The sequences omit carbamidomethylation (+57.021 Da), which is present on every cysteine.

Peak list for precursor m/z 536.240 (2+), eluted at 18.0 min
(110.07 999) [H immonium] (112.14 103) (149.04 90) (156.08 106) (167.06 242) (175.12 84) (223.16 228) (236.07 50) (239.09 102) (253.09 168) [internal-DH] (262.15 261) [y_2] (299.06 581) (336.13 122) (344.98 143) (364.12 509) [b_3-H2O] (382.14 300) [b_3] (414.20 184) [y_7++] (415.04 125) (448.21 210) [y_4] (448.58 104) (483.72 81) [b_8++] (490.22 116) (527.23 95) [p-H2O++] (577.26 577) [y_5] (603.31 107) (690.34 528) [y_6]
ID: EDHIEADRS (prob. 99%)
Calculated mass: 1070.4629 Da | Share of listed intensity explained: 63% | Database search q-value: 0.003 | Source protein: Ribulose bisphosphate carboxylase large chain (cbbL, Q31NB3)

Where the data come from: Sampled organism(s): Synechococcus elongatus PCC 7942 = FACHB-805. Proteins were subjected to digestion with trypsin. Measured on Q Exactive.